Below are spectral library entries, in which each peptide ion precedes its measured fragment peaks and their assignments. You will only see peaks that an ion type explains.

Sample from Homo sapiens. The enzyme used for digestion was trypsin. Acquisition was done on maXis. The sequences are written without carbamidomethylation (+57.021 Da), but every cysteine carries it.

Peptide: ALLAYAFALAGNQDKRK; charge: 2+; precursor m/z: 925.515
1850.030:1000 <prec+>
916.515:56 <prec-H2O++>
1318.735:52 <y12+>
845.466:47 <y7+>
1247.672:45 <y11+>
1100.625:41 <y10+>
776.916:26 <y14++>
1029.577:25 <y9+>
1481.797:24 <y13+>
298.211:22 <b3+>
1665.910:19 <y15+>
1552.838:19 <y14+>
532.314:17 <b5+>
431.312:14 <y3+>
788.436:14 <y6+>
821.457:12 <b8+>
369.251:10 <b4+>
303.216:10 <y2+>
Reliability: 99%